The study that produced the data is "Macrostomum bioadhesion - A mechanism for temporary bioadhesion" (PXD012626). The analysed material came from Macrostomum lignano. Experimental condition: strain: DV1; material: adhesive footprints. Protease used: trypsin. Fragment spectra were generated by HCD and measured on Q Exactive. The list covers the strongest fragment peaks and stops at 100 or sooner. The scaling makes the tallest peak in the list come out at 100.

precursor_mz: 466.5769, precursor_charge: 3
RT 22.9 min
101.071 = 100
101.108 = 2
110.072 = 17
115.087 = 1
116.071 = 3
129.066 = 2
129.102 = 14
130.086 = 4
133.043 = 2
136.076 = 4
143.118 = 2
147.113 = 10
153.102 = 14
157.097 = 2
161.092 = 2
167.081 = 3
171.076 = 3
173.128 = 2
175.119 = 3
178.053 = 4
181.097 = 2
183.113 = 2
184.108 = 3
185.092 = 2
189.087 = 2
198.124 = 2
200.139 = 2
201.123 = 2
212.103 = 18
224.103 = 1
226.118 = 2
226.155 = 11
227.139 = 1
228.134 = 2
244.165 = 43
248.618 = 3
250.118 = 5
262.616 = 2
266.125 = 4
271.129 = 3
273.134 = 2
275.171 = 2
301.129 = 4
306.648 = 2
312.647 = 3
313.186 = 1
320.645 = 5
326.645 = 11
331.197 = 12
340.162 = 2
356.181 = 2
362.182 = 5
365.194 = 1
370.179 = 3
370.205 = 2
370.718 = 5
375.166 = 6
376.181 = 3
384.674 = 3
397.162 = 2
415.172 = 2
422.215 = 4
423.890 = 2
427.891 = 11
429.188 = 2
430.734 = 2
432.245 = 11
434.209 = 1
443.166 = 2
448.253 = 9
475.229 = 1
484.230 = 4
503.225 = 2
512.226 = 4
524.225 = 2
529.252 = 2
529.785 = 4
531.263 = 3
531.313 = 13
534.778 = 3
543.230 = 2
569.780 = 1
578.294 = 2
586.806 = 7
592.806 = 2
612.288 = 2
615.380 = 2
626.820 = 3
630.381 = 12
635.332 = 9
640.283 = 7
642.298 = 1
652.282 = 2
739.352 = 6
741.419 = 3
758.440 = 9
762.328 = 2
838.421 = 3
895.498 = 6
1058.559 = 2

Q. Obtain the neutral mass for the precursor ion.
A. 1396.709 Da, found by subtracting 1.00728 from the m/z and multiplying the difference by 3.

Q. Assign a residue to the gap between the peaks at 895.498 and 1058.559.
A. That is a gap of 163.061, so it matches tyrosine (Y) (residue mass 163.063).

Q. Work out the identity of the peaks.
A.
101.071 a1
101.108 imm. K
110.072 imm. H
129.066 b1
129.102 y1-H2O
130.086 y1-NH3
136.076 imm. Y
147.113 y1
157.097 y3-H2O++
161.092 int. TS-CO
167.081 int. SP-H2O
171.076 int. TS-H2O
173.128 int. VT-CO
183.113 int. VT-H2O
184.108 int. PN-CO
185.092 int. SP
189.087 int. TS
198.124 a2
200.139 int. QV-CO
201.123 int. VT
212.103 int. PN
226.118 b2
226.155 y2-H2O
227.139 y2-NH3
228.134 int. QV
244.165 y2
266.125 int. HQ
273.134 int. YH-CO
301.129 int. YH
313.186 y3-H2O
320.645 b5++
331.197 y3
340.162 b3
365.194 int. HQV
370.718 y7-H2O++
375.166 int. PNY
384.674 b6++
415.172 int. NYH
423.890 y11+++
429.188 int. YHQ
432.245 y4
434.209 b7++
448.253 y8++
475.229 b8-NH3++
503.225 b4
512.226 int. PNYH
529.785 y9++
531.313 y5
543.230 int. NYHQ
578.294 y10-NH3++
586.806 y10++
612.288 a5
626.820 y11-NH3++
630.381 y6
635.332 y11++
640.283 b5
739.352 int. PNYHQV
741.419 y7-NH3
758.440 y7
895.498 y8
1058.559 y9

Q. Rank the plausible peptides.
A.
1) [+57.0215]-APNYHQVVTSPK - 90%